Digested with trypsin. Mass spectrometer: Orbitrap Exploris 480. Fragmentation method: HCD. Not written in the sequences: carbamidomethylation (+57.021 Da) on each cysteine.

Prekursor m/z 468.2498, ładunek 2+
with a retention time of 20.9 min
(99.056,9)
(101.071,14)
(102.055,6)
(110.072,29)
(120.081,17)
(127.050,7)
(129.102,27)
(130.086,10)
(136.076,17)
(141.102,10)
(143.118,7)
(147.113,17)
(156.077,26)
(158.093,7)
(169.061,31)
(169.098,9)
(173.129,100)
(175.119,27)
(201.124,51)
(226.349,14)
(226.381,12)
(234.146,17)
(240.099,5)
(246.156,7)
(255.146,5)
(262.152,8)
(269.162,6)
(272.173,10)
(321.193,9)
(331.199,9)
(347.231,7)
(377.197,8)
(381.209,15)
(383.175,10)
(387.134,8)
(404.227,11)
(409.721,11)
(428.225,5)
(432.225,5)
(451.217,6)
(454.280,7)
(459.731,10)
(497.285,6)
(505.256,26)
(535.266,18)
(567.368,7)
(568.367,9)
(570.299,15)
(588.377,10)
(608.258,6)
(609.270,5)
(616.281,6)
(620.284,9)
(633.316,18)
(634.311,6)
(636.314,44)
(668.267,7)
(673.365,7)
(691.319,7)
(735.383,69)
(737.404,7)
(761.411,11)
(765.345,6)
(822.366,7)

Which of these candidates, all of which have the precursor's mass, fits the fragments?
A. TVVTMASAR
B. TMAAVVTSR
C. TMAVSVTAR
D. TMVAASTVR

Selected: A, TVVTMASAR. Counting the matched b and y ions gives 7 for A, 2 for B, 2 for C and 1 for D.

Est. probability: 90%
Annotation: 158.093 is y1-NH3 | 173.129 is a2 | 175.119 is y1 | 201.124 is b2 | 246.156 is y2 | 404.227 is y4 | 535.266 is y5 | 636.314 is y6 | 735.383 is y7